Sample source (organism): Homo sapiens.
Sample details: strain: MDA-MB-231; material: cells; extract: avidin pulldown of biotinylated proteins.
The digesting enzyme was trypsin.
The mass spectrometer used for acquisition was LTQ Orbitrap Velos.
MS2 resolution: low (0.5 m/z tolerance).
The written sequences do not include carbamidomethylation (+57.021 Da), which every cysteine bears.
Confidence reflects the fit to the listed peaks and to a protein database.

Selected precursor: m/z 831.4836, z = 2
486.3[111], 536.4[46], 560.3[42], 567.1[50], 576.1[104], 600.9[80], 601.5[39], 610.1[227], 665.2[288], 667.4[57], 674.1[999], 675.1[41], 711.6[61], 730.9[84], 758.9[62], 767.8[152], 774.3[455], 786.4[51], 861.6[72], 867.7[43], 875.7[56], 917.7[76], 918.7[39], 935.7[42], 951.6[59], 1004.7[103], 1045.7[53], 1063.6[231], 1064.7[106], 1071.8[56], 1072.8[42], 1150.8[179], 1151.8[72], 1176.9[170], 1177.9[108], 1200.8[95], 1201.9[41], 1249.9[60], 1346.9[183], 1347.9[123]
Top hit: N(deam)SIPVSPVRPKPIEK
Posterior probability: 0.95
Modified residues: deamidation on N1; Chemical formula: C75H128N20O22; Calculated monoisotopic mass: 1660.9512 Da; Precursor mass error: +0.9 ppm; Cleavages seen: 9 of 14; Protein's organism: Homo sapiens
Labelled peaks: 674.1 is y12 2+; 774.3 is y14 2+; 665.2 is y12-H2O 2+; 1063.6 is y9; 1346.9 is y12; 1150.8 is y10; 1176.9 is b11; 1347.9 is y12 13C; 486.3 is y4; 1177.9 is b11 13C; 1064.7 is y9 13C; 576.1 is y10 2+; 730.9 is y13 2+; 1151.8 is y10 13C; 711.6 is y6; 1249.9 is y11; 951.6 is b9; 1045.7 is y9-H2O; 567.1 is y10-H2O 2+; 867.7 is y7